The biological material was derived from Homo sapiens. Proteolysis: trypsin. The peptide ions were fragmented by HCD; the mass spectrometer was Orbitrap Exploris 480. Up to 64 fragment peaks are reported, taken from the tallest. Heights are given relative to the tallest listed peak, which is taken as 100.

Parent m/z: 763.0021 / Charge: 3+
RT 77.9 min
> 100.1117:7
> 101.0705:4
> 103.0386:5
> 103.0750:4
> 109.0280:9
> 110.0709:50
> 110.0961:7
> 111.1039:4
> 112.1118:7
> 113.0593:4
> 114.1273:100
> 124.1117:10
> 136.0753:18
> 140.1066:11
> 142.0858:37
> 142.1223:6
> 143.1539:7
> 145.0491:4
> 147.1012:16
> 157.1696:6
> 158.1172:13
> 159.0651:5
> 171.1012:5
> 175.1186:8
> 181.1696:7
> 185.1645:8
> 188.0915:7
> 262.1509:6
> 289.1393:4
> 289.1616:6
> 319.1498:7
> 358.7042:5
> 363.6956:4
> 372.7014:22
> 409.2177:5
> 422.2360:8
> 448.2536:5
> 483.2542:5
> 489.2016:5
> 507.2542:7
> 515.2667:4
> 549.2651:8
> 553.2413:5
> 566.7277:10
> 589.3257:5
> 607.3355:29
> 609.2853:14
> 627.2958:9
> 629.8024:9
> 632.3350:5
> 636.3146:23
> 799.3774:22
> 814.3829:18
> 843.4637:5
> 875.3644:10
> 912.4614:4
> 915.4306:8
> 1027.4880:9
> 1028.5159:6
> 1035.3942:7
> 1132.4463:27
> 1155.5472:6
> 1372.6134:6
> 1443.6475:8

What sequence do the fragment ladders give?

The precursor m/z of 763.0021 at charge 3+ translates to a neutral mass of 2285.984 Da.

With water plus a proton (19.018) as the starting point, the y ladder from the C-terminus reads:
y1 175.1186: +156.1008 = R
y2 289.1616: +114.0430 = N
y 632.3350: +343.1734 = an unread stretch
y 875.3644: +243.0294 = Y(+79.97)
y 1035.3942: +160.0298 = C(+57.02)
y 1132.4463: +97.0521 = P
Remainder from the last y ion to MH+: 1154.55 = an unread stretch

Stepping through the b ions from the N-terminus, beginning from a proton (1.007):
b 636.3146: +635.3073 = an unread stretch
b 799.3774: +163.0628 = Y
b 912.4614: +113.0840 = L/I
b 1027.4880: +115.0266 = D
b 1155.5472: +128.0592 = Q

Reading, N- to C-terminus: <635.3073>YLDQPC[+57.0215]Y[+79.9663]<343.1734>NR (unresolved stretches are given as masses). I and L are not distinguished.

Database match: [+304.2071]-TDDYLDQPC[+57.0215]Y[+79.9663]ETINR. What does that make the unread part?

635.3073 Da is [+304.2071]-TDD, whose residues add up to 635.309.
343.1734 Da is ETI, whose residues add up to 343.174.
Whole peptide: calculated 2285.984 Da, measured 2285.984.

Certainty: 0.99
Ions assigned:
m/z 175.12: y1
m/z 289.16: y2
m/z 632.34: y5
m/z 875.36: y6
m/z 1035.39: y7
m/z 1132.45: y8
m/z 566.73: y8++
m/z 636.31: b3
m/z 799.38: b4
m/z 912.46: b5
m/z 1027.49: b6
m/z 1155.55: b7
m/z 101.07: immonium Q
m/z 136.08: immonium Y